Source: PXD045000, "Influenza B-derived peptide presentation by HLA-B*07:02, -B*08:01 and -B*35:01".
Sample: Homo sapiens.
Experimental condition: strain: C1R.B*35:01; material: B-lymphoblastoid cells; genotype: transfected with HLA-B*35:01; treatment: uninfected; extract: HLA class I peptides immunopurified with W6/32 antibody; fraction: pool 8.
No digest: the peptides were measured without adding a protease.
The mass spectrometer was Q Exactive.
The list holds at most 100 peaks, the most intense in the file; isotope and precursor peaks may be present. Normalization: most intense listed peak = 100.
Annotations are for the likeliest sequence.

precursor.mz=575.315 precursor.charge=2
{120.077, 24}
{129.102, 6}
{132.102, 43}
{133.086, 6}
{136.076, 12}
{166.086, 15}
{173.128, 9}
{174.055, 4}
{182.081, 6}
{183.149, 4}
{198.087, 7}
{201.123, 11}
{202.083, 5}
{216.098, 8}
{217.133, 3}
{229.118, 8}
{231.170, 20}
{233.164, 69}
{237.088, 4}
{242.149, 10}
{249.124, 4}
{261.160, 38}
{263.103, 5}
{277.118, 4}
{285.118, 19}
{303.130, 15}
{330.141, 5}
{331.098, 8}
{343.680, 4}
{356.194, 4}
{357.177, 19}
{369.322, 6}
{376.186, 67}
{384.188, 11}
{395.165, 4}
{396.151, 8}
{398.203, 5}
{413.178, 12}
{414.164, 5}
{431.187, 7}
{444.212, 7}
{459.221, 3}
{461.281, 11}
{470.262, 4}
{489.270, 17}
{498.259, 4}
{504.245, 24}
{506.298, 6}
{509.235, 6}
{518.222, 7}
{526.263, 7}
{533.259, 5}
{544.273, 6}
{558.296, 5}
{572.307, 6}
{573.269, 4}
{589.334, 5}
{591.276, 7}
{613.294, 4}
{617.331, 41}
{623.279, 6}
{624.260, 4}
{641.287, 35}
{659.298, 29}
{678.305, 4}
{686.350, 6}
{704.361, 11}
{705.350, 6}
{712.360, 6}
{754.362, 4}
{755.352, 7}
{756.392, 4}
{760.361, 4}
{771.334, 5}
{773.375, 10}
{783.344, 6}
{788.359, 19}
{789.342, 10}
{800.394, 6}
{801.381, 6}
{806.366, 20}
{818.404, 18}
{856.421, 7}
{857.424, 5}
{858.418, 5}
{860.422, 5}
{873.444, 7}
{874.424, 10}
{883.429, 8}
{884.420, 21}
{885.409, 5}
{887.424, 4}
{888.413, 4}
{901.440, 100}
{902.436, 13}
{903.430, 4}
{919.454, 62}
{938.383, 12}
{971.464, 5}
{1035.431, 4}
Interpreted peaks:
132.10 y1 +L
231.17 y2 +V
261.16 b2 +IF
376.19 b3 +D
489.27 b4 +L
617.33 b5 +Q
704.36 b6 +S
818.40 b7 +N
919.45 b8 +T
686.35 b6-H2O
800.39 b7-H2O
801.38 b7-NH3
901.44 b8-H2O
233.16 a2
589.33 a5
173.13 TV-CO internal
198.09 QS-H2O internal
201.12 TV internal
202.08 SN internal
216.10 QS internal
229.12 DL internal
242.15 LQ internal
263.10 FD internal
285.12 SNT-H2O internal
303.13 SNT internal
330.14 QSN internal
357.18 DLQ internal
431.19 QSNT internal
444.21 DLQS internal
504.25 FDLQ internal
902.44 b8-H2O isotope
Leading candidate: IFDLQSNTVL - confident
Chemical formula: C52H84N12O17; Explained intensity: 56%; Bonds covered: 8 of 9; Source protein: Spermatogenesis-associated serine-rich protein 2 (SPATS2, Q86XZ4); Residues: 14-23; Residues the ladder does not order: I1-F2